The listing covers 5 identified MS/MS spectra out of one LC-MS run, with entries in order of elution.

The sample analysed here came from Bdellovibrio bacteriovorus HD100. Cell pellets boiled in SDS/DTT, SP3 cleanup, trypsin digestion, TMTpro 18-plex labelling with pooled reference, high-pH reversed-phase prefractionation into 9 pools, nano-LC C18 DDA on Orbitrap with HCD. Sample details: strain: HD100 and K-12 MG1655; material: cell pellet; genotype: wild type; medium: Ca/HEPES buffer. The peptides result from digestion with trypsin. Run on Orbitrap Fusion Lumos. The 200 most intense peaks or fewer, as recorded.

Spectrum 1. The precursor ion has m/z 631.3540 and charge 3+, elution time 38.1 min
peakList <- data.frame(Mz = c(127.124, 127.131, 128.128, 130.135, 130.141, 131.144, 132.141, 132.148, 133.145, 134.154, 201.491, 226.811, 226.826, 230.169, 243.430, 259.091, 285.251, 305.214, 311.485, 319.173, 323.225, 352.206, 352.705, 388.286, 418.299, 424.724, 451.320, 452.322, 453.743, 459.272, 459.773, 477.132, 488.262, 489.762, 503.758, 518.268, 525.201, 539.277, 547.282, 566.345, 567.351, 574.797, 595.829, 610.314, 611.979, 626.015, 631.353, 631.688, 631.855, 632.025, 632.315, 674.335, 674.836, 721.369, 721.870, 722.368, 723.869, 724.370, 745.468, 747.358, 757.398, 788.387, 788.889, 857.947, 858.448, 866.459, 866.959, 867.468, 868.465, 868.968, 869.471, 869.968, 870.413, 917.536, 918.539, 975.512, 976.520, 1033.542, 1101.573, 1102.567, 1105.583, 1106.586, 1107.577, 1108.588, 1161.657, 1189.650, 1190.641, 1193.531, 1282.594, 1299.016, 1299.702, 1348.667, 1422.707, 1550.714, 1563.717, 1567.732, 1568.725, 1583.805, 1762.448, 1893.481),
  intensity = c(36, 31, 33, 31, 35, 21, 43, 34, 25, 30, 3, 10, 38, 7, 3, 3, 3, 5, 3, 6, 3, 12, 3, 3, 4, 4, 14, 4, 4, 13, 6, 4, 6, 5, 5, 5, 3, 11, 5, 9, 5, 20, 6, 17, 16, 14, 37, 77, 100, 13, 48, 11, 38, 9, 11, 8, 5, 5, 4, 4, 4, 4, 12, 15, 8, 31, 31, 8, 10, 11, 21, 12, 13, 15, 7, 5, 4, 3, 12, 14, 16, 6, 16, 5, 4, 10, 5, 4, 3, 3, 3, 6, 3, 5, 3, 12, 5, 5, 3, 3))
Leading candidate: (tmtpro)-IREVDTGNHDK(tmtpro)
Est. probability: 0.99
Bond coverage: 5 of 10
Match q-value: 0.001
Taxon: Bdellovibrio bacteriovorus
Matched peaks: 127.124 = tag reporter | 127.131 = tag reporter | 128.128 = tag reporter | 130.135 = tag reporter | 130.141 = tag reporter | 131.144 = tag reporter | 132.141 = tag reporter | 132.148 = tag reporter | 133.145 = tag reporter | 134.154 = tag reporter | 305.214 = tag ion | 352.206 = y3(2+) | 352.705 = y3(2+) 13C | 418.299 = b1 | 451.320 = y1 | 452.322 = y1 13C | 459.272 = b5(2+) | 459.773 = b5(2+) 13C | 488.262 = y6(2+) | 566.345 = y2 | 567.351 = y2 13C | 631.353 = parent(3+) | 631.688 = parent(3+) 13C | 632.025 = parent(3+) 13C2 | 721.369 = b10(2+) | 721.870 = b10(2+) 13C | 722.368 = b10(2+) 13C2 | 917.536 = b5 | 918.539 = b5 13C | 975.512 = y6 | 976.520 = y6 13C | 1161.657 = a8 | 1189.650 = b8

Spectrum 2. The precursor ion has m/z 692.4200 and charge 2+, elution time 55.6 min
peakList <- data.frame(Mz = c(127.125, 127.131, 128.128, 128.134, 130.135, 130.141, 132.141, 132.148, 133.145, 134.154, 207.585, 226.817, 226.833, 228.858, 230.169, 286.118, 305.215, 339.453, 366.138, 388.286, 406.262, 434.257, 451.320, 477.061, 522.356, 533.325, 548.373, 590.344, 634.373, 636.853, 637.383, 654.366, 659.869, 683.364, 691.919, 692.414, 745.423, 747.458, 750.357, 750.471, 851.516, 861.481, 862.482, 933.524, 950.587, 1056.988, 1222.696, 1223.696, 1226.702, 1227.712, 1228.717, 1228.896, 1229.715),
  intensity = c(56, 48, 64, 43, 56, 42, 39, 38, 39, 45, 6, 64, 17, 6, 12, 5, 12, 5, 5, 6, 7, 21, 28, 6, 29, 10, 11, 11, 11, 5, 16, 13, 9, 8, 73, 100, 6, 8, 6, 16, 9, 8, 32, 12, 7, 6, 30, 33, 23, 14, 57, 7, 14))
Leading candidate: (tmtpro)-EVTLDAK(tmtpro)
Est. probability: 0.99
Bond coverage: 6 of 6
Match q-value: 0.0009
Taxon: Bdellovibrio bacteriovorus
Matched peaks: 127.125 = tag reporter | 127.131 = tag reporter | 128.128 = tag reporter | 128.134 = tag reporter | 130.135 = tag reporter | 130.141 = tag reporter | 132.141 = tag reporter | 132.148 = tag reporter | 133.145 = tag reporter | 134.154 = tag reporter | 305.215 = tag ion | 406.262 = a1 | 434.257 = b1 | 451.320 = y1 | 522.356 = y2 | 533.325 = b2 | 634.373 = b3 | 637.383 = y3 | 747.458 = b4 | 750.471 = y4 | 851.516 = y5 | 862.482 = b5 | 933.524 = b6 | 950.587 = y6

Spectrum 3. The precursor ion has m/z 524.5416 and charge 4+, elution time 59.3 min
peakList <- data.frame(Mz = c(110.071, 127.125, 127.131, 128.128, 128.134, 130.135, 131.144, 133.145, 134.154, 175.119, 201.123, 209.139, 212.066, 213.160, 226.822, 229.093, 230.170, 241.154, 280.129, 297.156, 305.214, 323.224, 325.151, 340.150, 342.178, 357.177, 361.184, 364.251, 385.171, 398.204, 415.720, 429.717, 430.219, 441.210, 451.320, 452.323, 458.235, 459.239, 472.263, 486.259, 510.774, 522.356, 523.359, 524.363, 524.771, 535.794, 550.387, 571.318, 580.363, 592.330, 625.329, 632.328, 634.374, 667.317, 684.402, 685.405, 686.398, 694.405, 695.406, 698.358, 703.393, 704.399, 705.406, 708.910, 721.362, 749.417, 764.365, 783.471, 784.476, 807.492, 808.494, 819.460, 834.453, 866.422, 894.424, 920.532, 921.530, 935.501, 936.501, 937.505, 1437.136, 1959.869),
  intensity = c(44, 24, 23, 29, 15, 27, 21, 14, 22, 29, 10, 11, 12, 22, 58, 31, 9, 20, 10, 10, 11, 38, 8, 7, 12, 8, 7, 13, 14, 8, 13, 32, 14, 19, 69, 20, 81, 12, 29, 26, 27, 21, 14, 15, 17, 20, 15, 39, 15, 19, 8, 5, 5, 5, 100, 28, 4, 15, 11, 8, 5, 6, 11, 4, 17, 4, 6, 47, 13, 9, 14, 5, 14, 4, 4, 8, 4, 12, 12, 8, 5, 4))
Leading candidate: (tmtpro)-NNILSAEEHVIIPADR
Est. probability: 0.99
Bond coverage: 8 of 15
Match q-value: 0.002
Taxon: Bdellovibrio bacteriovorus
Matched peaks: 110.071 = immonium H | 127.125 = tag reporter | 127.131 = tag reporter | 128.128 = tag reporter | 128.134 = tag reporter | 130.135 = tag reporter | 131.144 = tag reporter | 133.145 = tag reporter | 134.154 = tag reporter | 175.119 = y1 | 305.214 = tag ion | 361.184 = y3 | 441.210 = y4-NH3 | 458.235 = y4 | 459.239 = y4 13C | 571.318 = y5 | 625.329 = y11(2+) | 684.402 = y6 | 685.405 = y6 13C | 783.471 = y7 | 784.476 = y7 13C | 819.460 = b12(2+) | 920.532 = y8 | 921.530 = y8 13C

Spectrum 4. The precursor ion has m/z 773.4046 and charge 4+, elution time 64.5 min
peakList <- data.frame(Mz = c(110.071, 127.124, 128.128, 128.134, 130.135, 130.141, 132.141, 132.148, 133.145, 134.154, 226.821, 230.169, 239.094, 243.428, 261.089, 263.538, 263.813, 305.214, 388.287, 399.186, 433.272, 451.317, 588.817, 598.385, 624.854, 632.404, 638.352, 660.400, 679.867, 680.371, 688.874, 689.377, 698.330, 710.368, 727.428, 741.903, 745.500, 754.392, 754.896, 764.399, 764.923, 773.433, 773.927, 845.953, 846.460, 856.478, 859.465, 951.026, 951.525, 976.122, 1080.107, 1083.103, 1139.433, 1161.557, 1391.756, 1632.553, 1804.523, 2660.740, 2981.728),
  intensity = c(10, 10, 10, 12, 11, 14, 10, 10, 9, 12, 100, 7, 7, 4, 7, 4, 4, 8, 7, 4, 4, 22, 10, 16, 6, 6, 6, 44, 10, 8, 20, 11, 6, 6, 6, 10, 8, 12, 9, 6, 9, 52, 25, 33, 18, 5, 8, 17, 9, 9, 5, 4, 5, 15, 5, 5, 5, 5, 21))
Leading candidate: (tmtpro)-RSDVATQNVTMPLTQNSSEEFK(tmtpro)
Est. probability: 0.90
Bond coverage: 9 of 21
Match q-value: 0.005
Taxon: Bdellovibrio bacteriovorus
Matched peaks: 127.124 = tag reporter | 128.128 = tag reporter | 128.134 = tag reporter | 130.135 = tag reporter | 130.141 = tag reporter | 132.141 = tag reporter | 132.148 = tag reporter | 133.145 = tag reporter | 134.154 = tag reporter | 305.214 = tag ion | 451.317 = y1 | 588.817 = b8(2+) | 598.385 = y2 | 638.352 = b9(2+) | 679.867 = b10-H2O(2+) | 680.371 = b10-H2O(2+) 13C | 688.874 = b10(2+) | 689.377 = b10(2+) 13C | 727.428 = y3 | 754.392 = b11(2+) | 754.896 = b11(2+) 13C | 856.478 = y4 | 859.465 = b13(2+)

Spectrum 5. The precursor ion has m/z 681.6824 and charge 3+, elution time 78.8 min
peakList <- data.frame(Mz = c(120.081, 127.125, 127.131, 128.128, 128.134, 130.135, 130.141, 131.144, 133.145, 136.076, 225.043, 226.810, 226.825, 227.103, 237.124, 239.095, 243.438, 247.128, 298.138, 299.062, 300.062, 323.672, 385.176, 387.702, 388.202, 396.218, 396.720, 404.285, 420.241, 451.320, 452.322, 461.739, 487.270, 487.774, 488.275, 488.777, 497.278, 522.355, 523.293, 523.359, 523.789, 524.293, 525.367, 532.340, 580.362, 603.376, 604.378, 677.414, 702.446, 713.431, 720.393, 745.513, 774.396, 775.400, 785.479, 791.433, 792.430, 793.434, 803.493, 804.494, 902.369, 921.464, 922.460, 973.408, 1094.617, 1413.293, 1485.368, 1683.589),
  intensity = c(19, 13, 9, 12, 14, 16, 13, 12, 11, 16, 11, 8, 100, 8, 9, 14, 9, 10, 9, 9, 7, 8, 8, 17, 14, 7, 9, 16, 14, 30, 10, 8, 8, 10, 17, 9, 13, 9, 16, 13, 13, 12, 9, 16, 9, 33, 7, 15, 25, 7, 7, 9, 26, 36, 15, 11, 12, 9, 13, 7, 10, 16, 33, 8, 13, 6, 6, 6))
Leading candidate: (tmtpro)-VQAVTYQPEASGNFDL
Est. probability: 0.90
Bond coverage: 7 of 15
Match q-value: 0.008
Taxon: Bdellovibrio bacteriovorus
Matched peaks: 120.081 = immonium F | 127.125 = tag reporter | 127.131 = tag reporter | 128.128 = tag reporter | 128.134 = tag reporter | 130.135 = tag reporter | 130.141 = tag reporter | 131.144 = tag reporter | 133.145 = tag reporter | 136.076 = immonium Y | 247.128 = y2 | 298.138 = PEA internal | 404.285 = b1 | 532.340 = b2 | 603.376 = b3 | 604.378 = b3 13C | 702.446 = b4 | 785.479 = b5-H2O | 803.493 = b5 | 804.494 = b5 13C | 1094.617 = b7